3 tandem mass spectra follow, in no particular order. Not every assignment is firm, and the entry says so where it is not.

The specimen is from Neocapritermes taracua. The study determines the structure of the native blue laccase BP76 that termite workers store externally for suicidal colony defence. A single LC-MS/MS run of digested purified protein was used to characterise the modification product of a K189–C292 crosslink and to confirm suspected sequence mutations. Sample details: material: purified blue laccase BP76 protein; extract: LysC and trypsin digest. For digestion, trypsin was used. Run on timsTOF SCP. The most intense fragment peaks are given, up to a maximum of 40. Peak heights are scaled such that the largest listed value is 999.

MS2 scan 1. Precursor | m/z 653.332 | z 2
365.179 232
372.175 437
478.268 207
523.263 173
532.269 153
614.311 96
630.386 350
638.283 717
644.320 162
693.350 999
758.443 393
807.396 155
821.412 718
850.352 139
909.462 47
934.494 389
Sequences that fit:
#1 EIELQSQLSMK, probability 0.99
Termini: one end was not made by the enzyme; Residues whose order the peaks leave open: E1-I2, S6-Q7, S9-K11
Assignments: 693.35 (y6), 821.41 (y7), 372.18 (b3), 934.49 (y8), 365.18 (y3), 478.27 (y4), 523.26 (y9-H2O^2), 644.32 (parent-H2O^2), 532.27 (y9^2)

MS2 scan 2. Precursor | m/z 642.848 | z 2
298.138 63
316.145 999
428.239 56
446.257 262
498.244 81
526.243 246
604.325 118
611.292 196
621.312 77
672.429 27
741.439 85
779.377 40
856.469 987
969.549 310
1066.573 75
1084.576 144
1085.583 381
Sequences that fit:
#1 SLDLDS(-h2o)IIAEVK, probability 0.55
#2 SLDLD(-h2o)SIIAEVK, probability 0.30
#3 something unlisted, probability 0.15
Assignments, taking the likeliest candidate: 316.15 (b3), 856.47 (y8), 969.55 (y9), 446.26 (y4), 526.24 (b5-H2O), 1084.58 (y10), 741.44 (y7), 1066.57 (y10-H2O), 298.14 (b3-H2O), 672.43 (y6)

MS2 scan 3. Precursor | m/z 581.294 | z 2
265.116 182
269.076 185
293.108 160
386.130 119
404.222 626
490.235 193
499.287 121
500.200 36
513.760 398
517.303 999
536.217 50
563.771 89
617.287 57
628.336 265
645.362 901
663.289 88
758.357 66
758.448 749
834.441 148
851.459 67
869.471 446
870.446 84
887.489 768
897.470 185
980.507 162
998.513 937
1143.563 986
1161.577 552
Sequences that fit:
#1 YEE(-h2o)LQITAGR, probability 0.90
Residues whose order the peaks leave open: T7-R10
Assignments: 517.30 (y5), 998.51 (y9), 645.36 (y6), 758.45 (y7), 404.22 (y4), 1161.58 (parent), 869.47 (y8), 628.34 (y6-NH3), 265.12 (a2), 980.51 (y9-H2O), 293.11 (b2), 499.29 (y5-H2O), 386.13 (b3-H2O), 851.46 (y8-H2O), 758.36 (b6)